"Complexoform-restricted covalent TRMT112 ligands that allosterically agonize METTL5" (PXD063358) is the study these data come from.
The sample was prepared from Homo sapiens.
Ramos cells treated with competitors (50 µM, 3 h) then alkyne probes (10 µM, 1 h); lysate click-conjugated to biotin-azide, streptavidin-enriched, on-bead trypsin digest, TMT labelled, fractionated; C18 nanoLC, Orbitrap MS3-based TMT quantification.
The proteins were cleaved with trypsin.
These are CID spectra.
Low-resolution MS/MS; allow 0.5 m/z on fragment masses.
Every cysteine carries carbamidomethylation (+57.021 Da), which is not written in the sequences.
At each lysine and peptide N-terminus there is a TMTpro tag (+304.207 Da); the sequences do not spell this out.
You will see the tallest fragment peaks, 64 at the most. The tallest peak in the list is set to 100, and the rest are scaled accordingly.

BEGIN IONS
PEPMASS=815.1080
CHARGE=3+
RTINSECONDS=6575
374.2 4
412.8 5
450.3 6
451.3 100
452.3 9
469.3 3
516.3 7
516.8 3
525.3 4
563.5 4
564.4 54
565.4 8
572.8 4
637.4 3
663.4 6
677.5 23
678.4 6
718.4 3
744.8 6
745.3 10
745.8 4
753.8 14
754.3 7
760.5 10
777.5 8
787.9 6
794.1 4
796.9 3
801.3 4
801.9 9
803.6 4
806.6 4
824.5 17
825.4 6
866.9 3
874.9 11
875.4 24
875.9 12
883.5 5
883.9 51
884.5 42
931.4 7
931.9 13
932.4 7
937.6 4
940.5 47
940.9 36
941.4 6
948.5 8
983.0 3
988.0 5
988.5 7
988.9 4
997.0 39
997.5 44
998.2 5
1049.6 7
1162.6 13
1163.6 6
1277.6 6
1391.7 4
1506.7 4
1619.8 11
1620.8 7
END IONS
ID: PNFNGNTLDNDIM(ox)LIK
Conf.: 99%
Mods: oxidation on M13 | Calculated mass: 2442.3074 Da | Mass error: -2.1 ppm | Matched intensity: 66% | Bond coverage: 13 of 15 | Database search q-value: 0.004 | Neutral mass: 2442.302 Da
Annotated peaks: 451.3 is y1, 564.4 is y2, 883.9 is b13++, 940.5 is b14++, 997.5 is b15++, 677.5 is y3, 824.5 is y4, 753.8 is b11++, 1162.6 is b8, 931.9 is b14-H2O++ or b14-NH3++, 874.9 is b13-H2O++, 1619.8 is b12, 760.5 is b4-NH3, 745.3 is b11-H2O++ or b11-NH3++, 452.3 is y1 M+1, 777.5 is b4, 948.5 is b6, 565.4 is y2 M+1, 516.3 is b2, 1049.6 is b7, 1620.8 is b12 M+1, 825.4 is y4 M+1, 678.4 is y3 M+1, 1163.6 is b8 M+1, 663.4 is b3, 1277.6 is b9, 412.8 is y4++, 988.0 is b15-H2O++, 1506.7 is b11, 572.8 is b8-H2O++, 1391.7 is b10, 937.6 is y5, 374.2 is a1, 469.3 is y5++